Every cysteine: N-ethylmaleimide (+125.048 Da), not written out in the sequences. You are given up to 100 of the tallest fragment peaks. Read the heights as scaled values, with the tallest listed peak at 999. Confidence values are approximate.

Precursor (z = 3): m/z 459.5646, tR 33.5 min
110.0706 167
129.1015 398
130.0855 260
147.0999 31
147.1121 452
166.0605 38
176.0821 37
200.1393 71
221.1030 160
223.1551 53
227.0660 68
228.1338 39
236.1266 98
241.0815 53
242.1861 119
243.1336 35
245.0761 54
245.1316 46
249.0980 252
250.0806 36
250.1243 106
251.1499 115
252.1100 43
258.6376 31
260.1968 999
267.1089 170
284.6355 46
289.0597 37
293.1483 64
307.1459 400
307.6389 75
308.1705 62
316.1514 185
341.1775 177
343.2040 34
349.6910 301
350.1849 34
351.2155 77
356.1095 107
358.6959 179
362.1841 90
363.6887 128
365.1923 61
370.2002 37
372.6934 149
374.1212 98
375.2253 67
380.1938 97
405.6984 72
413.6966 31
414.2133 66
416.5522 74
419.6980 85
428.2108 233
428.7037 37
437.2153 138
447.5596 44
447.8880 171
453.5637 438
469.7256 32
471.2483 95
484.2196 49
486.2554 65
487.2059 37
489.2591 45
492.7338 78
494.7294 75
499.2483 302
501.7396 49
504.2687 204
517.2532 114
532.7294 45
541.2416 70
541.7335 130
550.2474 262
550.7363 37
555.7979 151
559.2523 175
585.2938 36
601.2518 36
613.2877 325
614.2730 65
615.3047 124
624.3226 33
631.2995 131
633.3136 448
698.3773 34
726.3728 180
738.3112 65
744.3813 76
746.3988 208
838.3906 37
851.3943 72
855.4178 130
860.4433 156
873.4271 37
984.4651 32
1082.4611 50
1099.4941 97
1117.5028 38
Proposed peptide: EHLHNLEEDLK
Reliability: 99%
PTMs: none
Theoretical neutral mass: 1375.6732 Da
Mass error: -0.9 ppm
Backbone bonds with an ion: 10 of 10
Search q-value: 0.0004
Residues the ladder does not order: none
What each peak is: y1 +K 147.1121, y2 +L 260.1968, y3 +D 375.2253, y4 +E 504.2687, y5 +E 633.3136, y6 +L 746.3988, y7 +N 860.4433, y8(2+) +H 499.2483, y9(2+) +L 555.7979, y10(2+) +H 624.3226, y10(3+) 416.5522, b2 +EH 267.1089, b3 +L 380.1938, b4 +H 517.2532, b5 +N 631.2995, b5(2+) 316.1514, b6 +L 744.3813, b6(2+) 372.6934, b7 +E 873.4271, b7(2+) 437.2153, b8(2+) +E 501.7396, b9 +D 1117.5028, b9(2+) 559.2523, y1-H2O 129.1015, y1-NH3 130.0855, y2-H2O 242.1861, y4-H2O 486.2554, y5-H2O 615.3047, y6-NH3(2+) 365.1923, b2-H2O 249.0980, b3-H2O 362.1841, b4-H2O(2+) 250.1243, b5-H2O 613.2877, b5-NH3 614.2730, b5-H2O(2+) 307.1459, b5-NH3(2+) 307.6389, b6-H2O 726.3728, b6-H2O(2+) 363.6887, b7-H2O 855.4178, b7-H2O(2+) 428.2108, b7-NH3(2+) 428.7037, b8-H2O 984.4651, b8-H2O(2+) 492.7338, b9-H2O 1099.4941, b9-H2O(2+) 550.2474, b9-NH3(2+) 550.7363, a4 489.2591, precursor-H2O(3+) 453.5637, internal-NL-CO 200.1393, internal-HL-CO 223.1551, internal-ED-H2O 227.0660, internal-NL 228.1338, internal-LE 243.1336, internal-ED 245.0761, internal-HL 251.1499, internal-HN 252.1100, internal-EED-H2O 356.1095, internal-EED 374.1212, internal-LEED 487.2059, imm(H) 110.0706

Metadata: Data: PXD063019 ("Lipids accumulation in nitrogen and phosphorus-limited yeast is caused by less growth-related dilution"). Species listed for the study: Yarrowia lipolytica and Rhodotorula toruloides. Conditions of this sample: strain: IFO0880; material: cells; method: label-free data-dependent acquisition, Orbitrap Fusion Lumos. Digestion of the proteins employed trypsin. The technique used to fragment the peptides was HCD.